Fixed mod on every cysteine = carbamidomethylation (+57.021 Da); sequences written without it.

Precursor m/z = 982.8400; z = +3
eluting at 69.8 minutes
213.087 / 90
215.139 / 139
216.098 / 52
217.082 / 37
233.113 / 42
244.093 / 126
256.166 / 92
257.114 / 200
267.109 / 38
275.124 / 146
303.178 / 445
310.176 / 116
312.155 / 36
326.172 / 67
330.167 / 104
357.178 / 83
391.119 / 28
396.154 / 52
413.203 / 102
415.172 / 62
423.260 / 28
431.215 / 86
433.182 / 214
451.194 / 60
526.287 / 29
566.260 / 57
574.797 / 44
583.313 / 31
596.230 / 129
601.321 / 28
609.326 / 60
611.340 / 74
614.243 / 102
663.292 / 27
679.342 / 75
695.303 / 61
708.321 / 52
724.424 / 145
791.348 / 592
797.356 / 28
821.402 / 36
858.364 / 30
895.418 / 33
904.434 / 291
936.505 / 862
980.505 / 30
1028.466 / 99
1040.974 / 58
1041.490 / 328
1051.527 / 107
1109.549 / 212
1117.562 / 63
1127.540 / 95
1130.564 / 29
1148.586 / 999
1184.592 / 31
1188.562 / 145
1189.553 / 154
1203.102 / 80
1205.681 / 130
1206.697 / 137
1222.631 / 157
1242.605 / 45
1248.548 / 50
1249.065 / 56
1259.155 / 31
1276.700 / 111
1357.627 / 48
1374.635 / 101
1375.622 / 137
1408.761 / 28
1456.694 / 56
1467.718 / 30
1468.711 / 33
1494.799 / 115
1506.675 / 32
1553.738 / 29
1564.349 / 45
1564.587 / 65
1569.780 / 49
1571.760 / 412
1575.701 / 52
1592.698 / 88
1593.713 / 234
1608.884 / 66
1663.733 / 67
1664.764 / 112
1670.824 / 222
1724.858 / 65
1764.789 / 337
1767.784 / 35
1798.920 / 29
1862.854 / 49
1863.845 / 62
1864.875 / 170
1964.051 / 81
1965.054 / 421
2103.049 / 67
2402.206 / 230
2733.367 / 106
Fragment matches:
310.176 → y(2) +YK
423.260 → y(3) +I
611.340 → y(5) +ST
724.424 → y(6) +L
936.505 → y(8) +PD
1051.527 → y(9) +D
1148.586 → y(10) +P
574.797 → y(10)^2
215.139 → b(2) +TL
330.167 → b(3) +D
431.215 → b(4) +T
601.321 → b(6) +LG
980.505 → b(9) +IEH
1109.549 → b(10) +E
1222.631 → b(11) +I
1571.760 → b(14) +FSD
1670.824 → b(15) +V
1798.920 → b(16) +K
1130.564 → y(10)-H2O
312.155 → b(3)-H2O
413.203 → b(4)-H2O
526.287 → b(5)-H2O
583.313 → b(6)-H2O
1553.738 → b(14)-H2O
1203.102 → b(22)-H2O^2
326.172 → int(PDL)
396.154 → int(EHE)
Top hit: TLDTLGIEHEIFSDVKPDPDLSTIYK
Estimated confidence: 0.99
Modified residues: none; Formula: C133H208N30O45; Theoretical neutral mass: 2945.4910 Da; Matched intensity: 35%; Bonds covered: 16 of 25; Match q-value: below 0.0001; Source protein: Aldehyde-alcohol dehydrogenase (adhE, A0A0B7H3C5); Location: 499-524; Residues whose order the peaks leave open: T1-L2, L5-G6, I7-H9, F12-D14, P19-D20, S22-T23, Y25-K26

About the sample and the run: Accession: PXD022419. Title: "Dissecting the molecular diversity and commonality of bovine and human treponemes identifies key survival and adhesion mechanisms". Conditions of this sample: organism: Treponema phagedenis; material: cell pellet. Proteins were digested with trypsin. Mass spectrometer used: Q Exactive.